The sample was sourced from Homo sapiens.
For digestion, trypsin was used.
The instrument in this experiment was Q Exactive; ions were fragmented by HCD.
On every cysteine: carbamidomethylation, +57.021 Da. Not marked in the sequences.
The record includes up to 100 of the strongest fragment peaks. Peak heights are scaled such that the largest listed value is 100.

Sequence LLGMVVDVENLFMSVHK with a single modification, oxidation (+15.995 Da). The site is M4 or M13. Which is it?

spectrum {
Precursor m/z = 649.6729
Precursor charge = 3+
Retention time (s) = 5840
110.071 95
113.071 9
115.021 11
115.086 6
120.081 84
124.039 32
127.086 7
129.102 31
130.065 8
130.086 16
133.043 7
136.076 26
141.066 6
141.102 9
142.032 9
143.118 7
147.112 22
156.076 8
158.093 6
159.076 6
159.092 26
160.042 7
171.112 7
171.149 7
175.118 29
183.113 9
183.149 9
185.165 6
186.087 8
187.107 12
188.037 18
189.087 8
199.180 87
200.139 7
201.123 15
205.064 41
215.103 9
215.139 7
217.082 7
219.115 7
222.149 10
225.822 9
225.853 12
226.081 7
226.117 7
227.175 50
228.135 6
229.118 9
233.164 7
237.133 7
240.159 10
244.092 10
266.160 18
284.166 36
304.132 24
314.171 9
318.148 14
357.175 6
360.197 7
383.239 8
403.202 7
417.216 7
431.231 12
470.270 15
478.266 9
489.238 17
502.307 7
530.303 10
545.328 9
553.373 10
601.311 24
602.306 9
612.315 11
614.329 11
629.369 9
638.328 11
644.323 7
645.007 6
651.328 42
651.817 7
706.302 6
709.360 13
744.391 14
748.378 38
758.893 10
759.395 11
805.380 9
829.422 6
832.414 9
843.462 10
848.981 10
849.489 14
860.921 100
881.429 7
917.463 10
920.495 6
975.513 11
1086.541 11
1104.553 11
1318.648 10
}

Agreement with y12++ at 709.360, b7+ at 744.391 and y6+ at 748.378 is found for M4 but not for M13. Assigned site M4: LLGM(ox)VVDVENLFMSVHK.

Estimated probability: 0.99
Matched peaks:
860.92  y15++
110.07  immonium H
199.18  a2+
120.08  immonium F
227.18  b2+
205.06  GM(ox) internal
748.38  y6+
129.10  y1-H2O+
601.31  y5+
304.13  GM(ox)V internal
147.11  y1+
266.16  y2-H2O+
130.09  y1-NH3+
201.12  VE-CO internal
470.27  y4+
744.39  b7+
318.15  LGM(ox) internal
709.36  y12++
187.11  SV internal
431.23  b4+
759.40  y13++ iso1
975.51  y8+
1086.54  b10+
1104.55  y9+
530.30  b5+
917.46  y16++
1318.65  y11+
244.09  EN internal
843.46  b8+
758.89  y13++
229.12  VE internal
602.31  y10++
832.41  y14++
629.37  b6+
215.10  VD internal
314.17  VVD internal
383.24  y3+
226.08  EN-H2O internal
171.11  LG internal
200.14  NL-CO internal
143.12  LG-CO internal
237.13  VH internal
403.20  GM(ox)VV internal
502.31  a5+
417.22  LGM(ox)V internal
357.18  ENL internal
228.14  NL internal